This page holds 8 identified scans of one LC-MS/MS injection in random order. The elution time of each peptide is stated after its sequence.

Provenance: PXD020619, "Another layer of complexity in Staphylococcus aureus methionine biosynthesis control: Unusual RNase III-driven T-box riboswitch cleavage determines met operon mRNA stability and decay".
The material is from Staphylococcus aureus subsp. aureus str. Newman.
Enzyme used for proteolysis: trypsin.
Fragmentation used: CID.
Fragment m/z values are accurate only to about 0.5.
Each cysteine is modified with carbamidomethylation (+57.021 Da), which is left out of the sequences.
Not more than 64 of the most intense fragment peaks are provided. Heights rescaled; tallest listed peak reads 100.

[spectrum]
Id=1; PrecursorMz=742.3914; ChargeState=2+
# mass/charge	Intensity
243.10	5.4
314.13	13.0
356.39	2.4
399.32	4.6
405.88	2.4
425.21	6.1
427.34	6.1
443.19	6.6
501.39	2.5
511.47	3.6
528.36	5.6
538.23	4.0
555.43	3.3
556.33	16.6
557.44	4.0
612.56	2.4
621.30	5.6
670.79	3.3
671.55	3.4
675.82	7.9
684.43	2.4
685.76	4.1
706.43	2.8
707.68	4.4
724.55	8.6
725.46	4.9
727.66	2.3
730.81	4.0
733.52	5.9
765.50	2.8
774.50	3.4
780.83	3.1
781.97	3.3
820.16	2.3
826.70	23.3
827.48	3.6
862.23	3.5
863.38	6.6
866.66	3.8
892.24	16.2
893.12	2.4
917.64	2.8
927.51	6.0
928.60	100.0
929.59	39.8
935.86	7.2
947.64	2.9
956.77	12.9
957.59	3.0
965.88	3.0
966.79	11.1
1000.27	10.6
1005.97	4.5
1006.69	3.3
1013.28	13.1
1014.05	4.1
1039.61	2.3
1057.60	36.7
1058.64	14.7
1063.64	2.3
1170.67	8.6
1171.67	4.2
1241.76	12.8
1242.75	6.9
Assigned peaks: 555.43 is y_5 | 684.43 is y_6 | 928.60 is y_8 | 1057.60 is y_9 | 1170.67 is y_10 | 1241.76 is y_11 | 314.13 is b_3 | 427.34 is b_4 | 556.33 is b_5 | 1039.61 is y_9-H2O | 399.32 is a_4 | 528.36 is a_5 | 733.52 is parent-H2O++ | 557.44 is b_5 isotope | 1058.64 is y_9 isotope | 1171.67 is y_10 isotope | 1242.75 is y_11 isotope
Call: LEALEPFESAEIK[+8.0142] (very high)
RT: 100.4 min

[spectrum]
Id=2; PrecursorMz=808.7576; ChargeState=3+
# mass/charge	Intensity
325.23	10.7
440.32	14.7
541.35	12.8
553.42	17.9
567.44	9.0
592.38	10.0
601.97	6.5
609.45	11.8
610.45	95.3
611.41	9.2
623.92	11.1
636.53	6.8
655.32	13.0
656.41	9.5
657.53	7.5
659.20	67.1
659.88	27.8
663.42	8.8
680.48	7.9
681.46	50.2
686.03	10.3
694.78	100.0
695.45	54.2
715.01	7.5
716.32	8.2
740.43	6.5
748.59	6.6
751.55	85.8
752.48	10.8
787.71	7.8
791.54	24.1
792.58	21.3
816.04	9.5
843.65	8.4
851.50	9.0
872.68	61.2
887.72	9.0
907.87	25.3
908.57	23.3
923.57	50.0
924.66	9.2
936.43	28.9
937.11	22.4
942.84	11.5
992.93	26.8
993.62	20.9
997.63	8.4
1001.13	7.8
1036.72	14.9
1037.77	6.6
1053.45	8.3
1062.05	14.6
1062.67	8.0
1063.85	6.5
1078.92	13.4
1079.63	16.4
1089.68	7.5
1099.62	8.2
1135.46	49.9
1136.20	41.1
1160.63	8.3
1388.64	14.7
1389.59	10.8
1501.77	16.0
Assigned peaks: 325.23 is y_3 | 440.32 is y_4 | 553.42 is y_5 | 610.45 is y_6 | 681.46 is y_7 | 923.57 is y_9 | 1036.72 is y_10 | 942.84 is y_18++ | 1062.05 is y_21++ | 541.35 is b_6 | 655.32 is b_7 | 567.44 is b_11++ | 623.92 is b_12++ | 659.20 is b_13++ | 1388.64 is b_14 | 694.78 is b_14++ | 1501.77 is b_15 | 751.55 is b_15++ | 872.68 is b_17++ | 907.87 is b_18++ | 936.43 is b_19++ | 992.93 is b_20++ | 1135.46 is b_23++ | 592.38 is y_6-H2O | 663.42 is y_7-H2O | 1089.68 is y_11-H2O | 686.03 is b_14-H2O++ | 611.41 is y_6 isotope | 924.66 is y_9 isotope | 1037.77 is y_10 isotope | 1389.59 is b_14 isotope
Call: SVDPAANPYM[+15.9949]ALAAILEAGLDGIK[+8.0142] (very high)
RT: 149.7 min

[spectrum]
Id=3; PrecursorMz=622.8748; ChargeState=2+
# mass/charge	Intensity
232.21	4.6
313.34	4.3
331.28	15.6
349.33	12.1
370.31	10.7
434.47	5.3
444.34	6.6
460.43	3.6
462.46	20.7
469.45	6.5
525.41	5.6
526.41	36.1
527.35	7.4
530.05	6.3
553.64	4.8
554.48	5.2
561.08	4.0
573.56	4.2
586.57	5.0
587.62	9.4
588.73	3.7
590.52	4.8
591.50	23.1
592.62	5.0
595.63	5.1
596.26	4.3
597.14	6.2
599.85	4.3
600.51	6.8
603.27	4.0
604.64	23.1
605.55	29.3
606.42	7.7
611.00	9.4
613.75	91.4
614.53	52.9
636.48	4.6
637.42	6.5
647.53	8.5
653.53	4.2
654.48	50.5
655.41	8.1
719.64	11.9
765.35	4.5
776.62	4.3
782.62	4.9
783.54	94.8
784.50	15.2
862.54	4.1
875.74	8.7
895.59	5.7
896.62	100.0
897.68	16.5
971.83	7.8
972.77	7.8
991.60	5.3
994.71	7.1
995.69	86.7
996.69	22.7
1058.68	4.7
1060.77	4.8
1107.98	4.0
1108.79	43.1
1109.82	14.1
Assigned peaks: 370.31 is y_3 | 469.45 is y_4 | 526.41 is y_5 | 654.48 is y_6 | 783.54 is y_7 | 896.62 is y_8 | 995.69 is y_9 | 1108.79 is y_10 | 349.33 is b_3 | 462.46 is b_4 | 591.50 is b_5 | 719.64 is b_6 | 776.62 is b_7 | 875.74 is b_8 | 1060.77 is b_10 | 636.48 is y_6-H2O | 637.42 is y_6-NH3 | 331.28 is b_3-H2O | 573.56 is b_5-H2O | 971.83 is b_9-H2O | 972.77 is b_9-NH3 | 434.47 is a_4 | 613.75 is parent-H2O++ | 527.35 is y_5 isotope | 592.62 is b_5 isotope | 655.41 is y_6 isotope | 784.50 is y_7 isotope | 897.68 is y_8 isotope | 996.69 is y_9 isotope | 1109.82 is y_10 isotope
Call: K[+8.0142]LVIEQGVNAR[+10.0083] (very high)
RT: 39.2 min

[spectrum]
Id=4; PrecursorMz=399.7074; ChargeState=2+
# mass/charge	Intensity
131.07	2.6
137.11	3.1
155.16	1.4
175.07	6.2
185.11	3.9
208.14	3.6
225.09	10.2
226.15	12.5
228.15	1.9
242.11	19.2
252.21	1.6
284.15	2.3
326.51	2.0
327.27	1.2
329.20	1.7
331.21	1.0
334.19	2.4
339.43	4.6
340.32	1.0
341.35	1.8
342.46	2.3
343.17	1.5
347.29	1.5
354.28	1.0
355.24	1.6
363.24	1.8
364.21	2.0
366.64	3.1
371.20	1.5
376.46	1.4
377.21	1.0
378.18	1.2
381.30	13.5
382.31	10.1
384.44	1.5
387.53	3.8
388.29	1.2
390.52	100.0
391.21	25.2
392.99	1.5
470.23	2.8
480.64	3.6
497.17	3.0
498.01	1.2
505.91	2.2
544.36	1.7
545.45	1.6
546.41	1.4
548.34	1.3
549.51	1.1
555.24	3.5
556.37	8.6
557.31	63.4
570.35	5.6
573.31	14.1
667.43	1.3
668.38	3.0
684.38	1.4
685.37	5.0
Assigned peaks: 226.15 is y_2 | 470.23 is y_4 | 557.31 is y_5 | 685.37 is y_6 | 242.11 is b_2 | 573.31 is b_5 | 137.11 is y_1-H2O | 208.14 is y_2-H2O | 668.38 is y_6-NH3 | 225.09 is b_2-NH3 | 555.24 is b_5-H2O | 556.37 is b_5-NH3 | 390.52 is parent-H2O++
Call: LQSEDAK[+8.0142] (very high)
RT: 13.7 min

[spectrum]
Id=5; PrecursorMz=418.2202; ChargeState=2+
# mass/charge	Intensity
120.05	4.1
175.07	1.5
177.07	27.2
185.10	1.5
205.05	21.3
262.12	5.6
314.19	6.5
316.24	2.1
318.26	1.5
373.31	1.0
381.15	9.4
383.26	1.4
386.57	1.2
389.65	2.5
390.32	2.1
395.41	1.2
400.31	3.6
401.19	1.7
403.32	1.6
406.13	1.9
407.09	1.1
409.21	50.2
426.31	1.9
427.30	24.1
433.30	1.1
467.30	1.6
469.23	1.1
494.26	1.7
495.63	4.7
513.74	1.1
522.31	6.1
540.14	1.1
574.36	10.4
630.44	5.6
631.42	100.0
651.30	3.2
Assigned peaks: 314.19 is y_2 | 427.30 is y_3 | 574.36 is y_4 | 631.42 is y_5 | 316.24 is y_5++ | 389.65 is y_6++ | 205.05 is b_2 | 262.12 is b_3 | 522.31 is b_5 | 651.30 is b_6 | 177.07 is a_2 | 120.05 is F immonium
Call: GFGFIER[+10.0083] (very high)
RT: 72.2 min

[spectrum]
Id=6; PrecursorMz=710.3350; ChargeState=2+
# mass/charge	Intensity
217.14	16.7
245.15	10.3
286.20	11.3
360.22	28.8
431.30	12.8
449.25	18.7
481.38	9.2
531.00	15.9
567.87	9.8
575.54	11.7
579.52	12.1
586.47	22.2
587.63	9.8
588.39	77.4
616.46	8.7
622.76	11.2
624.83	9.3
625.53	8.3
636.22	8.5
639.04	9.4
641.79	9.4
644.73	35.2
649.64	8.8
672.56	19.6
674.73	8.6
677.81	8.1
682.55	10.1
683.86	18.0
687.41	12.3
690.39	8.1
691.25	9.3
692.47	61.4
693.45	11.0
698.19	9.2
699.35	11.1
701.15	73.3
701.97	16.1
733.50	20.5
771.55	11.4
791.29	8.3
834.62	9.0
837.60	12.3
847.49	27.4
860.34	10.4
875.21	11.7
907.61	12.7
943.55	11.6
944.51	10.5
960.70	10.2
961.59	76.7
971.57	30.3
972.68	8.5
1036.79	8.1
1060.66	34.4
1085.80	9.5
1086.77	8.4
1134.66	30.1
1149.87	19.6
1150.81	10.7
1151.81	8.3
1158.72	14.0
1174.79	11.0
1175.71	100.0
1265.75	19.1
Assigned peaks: 286.20 is y_2 | 449.25 is y_3 | 586.47 is y_4 | 733.50 is y_5 | 847.49 is y_6 | 961.59 is y_7 | 481.38 is y_7++ | 1060.66 is y_8 | 531.00 is y_8++ | 1175.71 is y_9 | 588.39 is y_9++ | 644.73 is y_10++ | 245.15 is b_2 | 360.22 is b_3 | 687.41 is b_6 | 834.62 is b_7 | 971.57 is b_8 | 1134.66 is b_9 | 1265.75 is b_10 | 431.30 is a_4 or y_3-H2O | 943.55 is a_8 or y_7-H2O | 701.15 is parent-H2O++ | 587.63 is y_4 isotope | 972.68 is b_8 isotope
Call: MIDVNNFHYMK[+8.0142] (very high)
RT: 76.8 min

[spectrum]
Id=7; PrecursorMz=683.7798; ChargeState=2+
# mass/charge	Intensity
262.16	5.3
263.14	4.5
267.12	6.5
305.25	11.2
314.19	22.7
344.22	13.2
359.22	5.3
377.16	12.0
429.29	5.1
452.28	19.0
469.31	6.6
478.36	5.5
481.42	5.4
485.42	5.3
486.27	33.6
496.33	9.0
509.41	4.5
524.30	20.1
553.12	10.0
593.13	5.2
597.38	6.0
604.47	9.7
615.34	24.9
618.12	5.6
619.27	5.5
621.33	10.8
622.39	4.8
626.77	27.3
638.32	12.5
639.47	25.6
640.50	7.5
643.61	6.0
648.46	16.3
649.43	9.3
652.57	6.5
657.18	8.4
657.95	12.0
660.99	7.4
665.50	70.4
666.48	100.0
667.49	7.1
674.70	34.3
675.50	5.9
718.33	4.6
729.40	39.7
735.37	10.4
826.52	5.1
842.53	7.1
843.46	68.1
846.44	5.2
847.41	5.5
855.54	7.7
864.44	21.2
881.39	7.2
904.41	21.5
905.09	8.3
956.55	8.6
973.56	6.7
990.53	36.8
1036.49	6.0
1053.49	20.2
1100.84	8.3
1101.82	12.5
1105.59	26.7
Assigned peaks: 314.19 is y_2 | 429.29 is y_3 | 486.27 is y_4 | 615.34 is y_5 | 729.40 is y_6 | 843.46 is y_7 | 990.53 is y_8 | 1105.59 is y_9 | 626.77 is y_10++ | 262.16 is b_3 | 377.16 is b_4 | 524.30 is b_5 | 638.32 is b_6 | 881.39 is b_8 | 1053.49 is b_10 | 469.31 is y_4-NH3 | 597.38 is y_5-H2O | 973.56 is y_8-NH3 | 359.22 is b_4-H2O | 621.33 is b_6-NH3 | 735.37 is b_7-NH3 | 864.44 is b_8-NH3 | 1036.49 is b_10-NH3 | 496.33 is a_5 | 674.70 is parent-H2O++ | 622.39 is b_6-NH3 isotope
Call: GGFDFNNEGDER[+10.0083] (very high)
RT: 67.6 min

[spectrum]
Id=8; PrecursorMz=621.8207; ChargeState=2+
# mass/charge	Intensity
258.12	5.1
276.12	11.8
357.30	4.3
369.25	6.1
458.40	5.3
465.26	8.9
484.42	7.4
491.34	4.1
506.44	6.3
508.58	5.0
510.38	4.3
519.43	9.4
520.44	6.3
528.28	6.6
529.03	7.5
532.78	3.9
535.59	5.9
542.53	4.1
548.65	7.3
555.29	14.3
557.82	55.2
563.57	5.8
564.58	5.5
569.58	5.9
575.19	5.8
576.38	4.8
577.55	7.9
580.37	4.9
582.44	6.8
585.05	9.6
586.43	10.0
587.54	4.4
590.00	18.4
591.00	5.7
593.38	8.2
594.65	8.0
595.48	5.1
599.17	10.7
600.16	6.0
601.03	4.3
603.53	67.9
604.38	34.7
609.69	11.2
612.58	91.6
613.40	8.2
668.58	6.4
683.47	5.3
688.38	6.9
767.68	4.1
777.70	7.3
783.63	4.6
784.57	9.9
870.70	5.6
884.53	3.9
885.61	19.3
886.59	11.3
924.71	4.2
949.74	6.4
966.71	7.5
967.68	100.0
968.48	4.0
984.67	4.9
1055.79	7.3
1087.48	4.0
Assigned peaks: 555.29 is y_4 | 967.68 is y_8 | 557.82 is y_9++ | 593.38 is y_10++ | 276.12 is b_3 | 575.19 is b_6 | 688.38 is b_7 | 258.12 is b_3-H2O | 612.58 is parent-H2O++
Call: GAM[+15.9949]PTTIQELR[+10.0083] (high)
RT: 48.5 min